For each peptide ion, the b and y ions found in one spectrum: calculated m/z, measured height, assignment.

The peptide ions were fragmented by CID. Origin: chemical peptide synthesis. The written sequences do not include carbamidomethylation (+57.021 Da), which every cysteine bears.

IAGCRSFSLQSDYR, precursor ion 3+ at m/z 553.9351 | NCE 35
<peaks>
	169.5948,1 = y2++
	175.1190,7 = y1
	185.1284,50 = b2
	227.1082,1 = y3++
	242.1499,11 = b3
	270.6243,4 = y4++
	279.6445,5 = b5++
	323.1605,1 = b6++
	334.6536,25 = y5++
	338.1823,303 = y2
	391.1956,34 = y6++
	396.6947,19 = b7++
	402.1806,4 = b4
	440.2107,63 = b8++
	453.2092,42 = y3
	496.7527,84 = b9++
	508.2458,4 = y8++
	540.2413,240 = y4
	558.2817,5 = b5
	560.7820,53 = b10++
	604.2980,27 = b11++
	629.8124,17 = y10++
	645.3137,13 = b6
	661.8115,294 = b12++
	668.2998,232 = y5
	709.8277,29 = y11++
	738.3384,1000 = y12++
	743.3432,8 = b13++
	773.8570,387 = y13++
	781.3839,38 = y6
	792.3821,45 = b7
	868.4159,38 = y7
	879.4141,79 = b8
	992.4982,49 = b9
	1015.4843,2 = y8
	1102.5164,2 = y9
	1120.5568,3 = b10
</peaks>

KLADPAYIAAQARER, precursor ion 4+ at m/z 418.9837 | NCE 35
<peaks>
	157.1153,6 = b3++
	175.1190,19 = y1
	214.6288,1 = b4++
	220.4576,1 = y5+++
	242.1863,4 = b2
	244.1367,3 = y6+++
	263.1552,103 = b5++
	266.1535,8 = y4++
	267.8157,18 = y7+++
	298.6738,307 = b6++
	304.1616,6 = y2
	305.5104,332 = y8+++
	313.2234,8 = b3
	330.1828,20 = y5++
	359.8648,1000 = y9+++
	365.7014,443 = y6++
	380.2054,246 = b7++
	383.5439,15 = y10+++
	401.2199,760 = y7++
	428.2504,85 = b4
	436.7475,232 = b8++
	454.2371,11 = y12+++
	457.7620,752 = y8++
	460.2627,4 = y3
	472.2660,162 = b9++
	477.9161,13 = y13+++
	500.2719,8 = b14+++
	507.7846,25 = b10++
	515.6108,61 = y14+++
	525.3031,236 = b5
	531.2997,6 = y4
	539.2936,992 = y9++
	571.8138,15 = b11++
	574.8122,32 = y10++
	596.3402,471 = b6
	607.3324,2 = b12++
	623.3386,9 = y11++
	659.3583,1 = y5
	680.8521,5 = y12++
	685.3830,1 = b13++
	716.3706,1 = y13++
	730.3954,2 = y6
	759.4036,225 = b7
	801.4326,2 = y7
	872.4876,11 = b8
	943.5247,1 = b9
	1213.6576,15 = b12
</peaks>

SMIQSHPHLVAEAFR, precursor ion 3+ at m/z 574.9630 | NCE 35
<peaks>
	175.1190,3 = y1
	219.0798,98 = b2
	297.1557,1 = y5++
	322.1874,4 = y2
	332.1638,40 = b3
	346.6899,6 = y6++
	391.1867,1 = b7++
	393.2245,43 = y3
	403.2320,7 = y7++
	459.7162,60 = b8++
	516.2582,113 = b9++
	520.2878,312 = y9++
	522.2671,38 = y4
	547.2545,22 = b5
	565.7924,117 = b10++
	588.8173,52 = y10++
	593.3042,131 = y5
	601.3110,32 = b11++
	632.3333,322 = y11++
	684.3134,75 = b6
	692.3726,111 = y6
	696.3625,360 = y12++
	701.3508,25 = b13++
	752.9046,1000 = y13++
	774.8850,7 = b14++
	781.3661,2 = b7
	805.4567,41 = y7
	818.4249,11 = y14++
	918.4250,30 = b8
	942.5156,11 = y8
	1031.5092,6 = b9
	1039.5684,41 = y9
	1130.5775,1 = b10
	1176.6272,1 = y10
	1263.6593,1 = y11
</peaks>

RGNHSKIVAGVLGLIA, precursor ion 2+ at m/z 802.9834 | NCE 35
<peaks>
	316.2231,3 = y3
	328.1728,9 = b3
	373.2445,9 = y4
	465.2317,39 = b4
	482.2778,12 = b9++
	486.3286,32 = y5
	510.7885,14 = b10++
	527.3552,7 = y11++
	552.2637,34 = b5
	560.3227,48 = b11++
	585.3970,12 = y6
	616.8647,184 = b12++
	639.4006,10 = y13++
	642.4185,25 = y7
	645.3755,161 = b13++
	680.3587,87 = b6
	696.4221,87 = y14++
	701.9175,1000 = b14++
	713.4556,65 = y8
	724.9328,27 = y15++
	758.4595,871 = b15++
	793.4427,190 = b7
	812.5240,7 = y9
	892.5112,103 = b8
	925.6081,10 = y10
	963.5483,87 = b9
	1020.5698,20 = b10
	1053.7030,17 = y11
	1119.6382,91 = b11
	1140.7351,9 = y12
	1232.7222,23 = b12
	1277.7939,3 = y13
	1289.7437,9 = b13
	1391.8369,2 = y14
	1402.8278,12 = b14
	1448.8584,1 = y15
</peaks>

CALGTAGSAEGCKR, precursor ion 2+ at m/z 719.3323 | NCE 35
<peaks>
	232.0750,98 = b2
	303.2139,47 = y2
	345.1591,326 = b3
	402.1806,48 = b4
	404.1925,20 = y7++
	463.2446,55 = y3
	468.2218,71 = y9++
	503.2282,68 = b5
	518.7457,24 = y10++
	520.2661,465 = y4
	547.2564,269 = y11++
	574.2654,75 = b6
	603.7984,676 = y12++
	631.2868,60 = b7
	632.2764,57 = b13++
	639.3170,129 = y13++
	649.3086,230 = y5
	789.3560,41 = b9
	807.3777,300 = y7
	864.3992,1000 = y8
	918.3986,85 = b10
	935.4363,742 = y9
	975.4200,16 = b11
	1036.4840,331 = y10
	1093.5055,640 = y11
	1135.4507,24 = b12
	1206.5896,151 = y12
	1263.5457,78 = b13
</peaks>

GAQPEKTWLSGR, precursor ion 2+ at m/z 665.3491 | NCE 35
<peaks>
	232.1404,15 = y2
	257.1244,36 = b3
	306.1610,3 = b6++
	319.1725,64 = y3
	354.1772,18 = b4
	360.1954,5 = y6++
	424.2429,59 = y7++
	432.2565,66 = y4
	483.2198,37 = b5
	488.7642,18 = y8++
	506.2665,5 = b9++
	537.2905,1000 = y9++
	578.2933,9 = b11++
	601.3198,90 = y10++
	611.3148,25 = b6
	618.3358,152 = y5
	636.8384,48 = y11++
	712.3624,48 = b7
	719.3835,317 = y6
	847.4785,179 = y7
	898.4418,30 = b8
	976.5211,60 = y8
	1011.5258,37 = b9
	1073.5739,998 = y9
	1098.5579,11 = b10
	1155.5793,20 = b11
	1201.6324,11 = y10
	1272.6696,1 = y11
</peaks>

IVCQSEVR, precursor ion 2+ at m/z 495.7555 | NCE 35
<peaks>
	175.1190,30 = y1
	213.1598,197 = b2
	274.1874,114 = y2
	373.1904,129 = b3
	389.6793,805 = y6++
	403.2299,37 = y3
	439.2134,121 = y7++
	490.2620,95 = y4
	501.2490,3 = b4
	588.2810,21 = b5
	618.3206,195 = y5
	717.3236,44 = b6
	778.3512,1000 = y6
	816.3920,40 = b7
	877.4196,44 = y7
</peaks>

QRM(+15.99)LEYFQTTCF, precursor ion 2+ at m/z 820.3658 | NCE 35
<peaks>
	285.1670,34 = b2
	326.1169,650 = y2
	419.1998,7 = b6++
	427.1646,310 = y3
	432.2024,36 = b3
	528.2123,391 = y4
	545.2864,144 = b4
	556.7633,113 = b8++
	607.2872,138 = b9++
	656.2708,588 = y5
	674.3290,881 = b5
	737.8263,434 = b11++
	756.3365,272 = y11++
	803.3392,1000 = y6
	837.3923,694 = b6
	966.4026,522 = y7
	984.4608,839 = b7
	1095.4452,482 = y8
	1112.5193,974 = b8
	1208.5293,29 = y9
	1213.5670,508 = b9
	1314.6147,708 = b10
	1355.5647,61 = y10
	1474.6454,4 = b11
	1511.6658,3 = y11
</peaks>

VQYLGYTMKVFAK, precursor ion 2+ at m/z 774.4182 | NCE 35
<peaks>
	218.1499,3 = y2
	228.1343,79 = b2
	362.2147,4 = y6++
	365.2183,118 = y3
	391.1976,271 = b3
	464.2867,96 = y4
	494.2702,25 = y8++
	504.2816,81 = b4
	522.7809,47 = y9++
	561.3031,68 = b5
	579.3230,88 = y10++
	592.3126,93 = b10++
	592.3817,93 = y5
	660.8547,856 = y11++
	701.3654,80 = b12++
	723.4222,166 = y6
	724.3665,248 = b6
	724.8840,248 = y12++
	824.4698,303 = y7
	825.4141,98 = b7
	956.4546,71 = b8
	987.5332,245 = y8
	1044.5547,1000 = y9
	1084.5496,47 = b9
	1157.6387,425 = y10
	1183.6180,128 = b10
	1320.7020,534 = y11
	1330.6864,111 = b11
	1401.7235,99 = b12
</peaks>

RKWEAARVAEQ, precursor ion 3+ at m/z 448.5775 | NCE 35
<peaks>
	276.1190,1 = y2
	300.6663,52 = b4++
	437.2249,71 = y8++
	446.2245,1 = y4
	471.2827,23 = b3
	599.3280,650 = b10++
	600.3253,1000 = b4
	602.3256,30 = y5
	671.3624,8 = b5
	673.3628,66 = y6
	742.3995,5 = b6
	744.3999,75 = y7
	873.4424,5 = y8
	898.5006,1 = b7
	997.5690,1 = b8
	1059.5217,1 = y9
	1068.6061,1 = b9
	1187.6167,1 = y10
</peaks>

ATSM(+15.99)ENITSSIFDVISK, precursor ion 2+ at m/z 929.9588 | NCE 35
<peaks>
	347.2289,109 = y3
	407.1595,8 = b4
	446.2973,65 = y4
	498.2740,1 = y9++
	536.2021,25 = b5
	561.3243,103 = y5
	605.3399,14 = y11++
	650.2450,32 = b6
	662.3614,5 = y12++
	708.3926,243 = y6
	763.3291,207 = b7
	800.4004,36 = y14++
	821.4767,103 = y7
	843.9164,141 = y15++
	864.3768,81 = b8
	894.4402,13 = y16++
	908.5088,224 = y8
	951.4088,25 = b9
	995.5408,347 = y9
	1038.4408,19 = b10
	1096.5885,1000 = y10
	1151.5249,34 = b11
	1209.6725,164 = y11
	1298.5933,37 = b12
	1323.7155,146 = y12
	1413.6202,45 = b13
	1452.7581,77 = y13
	1512.6886,91 = b14
	1599.7935,7 = y14
	1625.7727,78 = b15
	1686.8254,5 = y15
	1712.8047,14 = b16
	1787.8732,1 = y16
</peaks>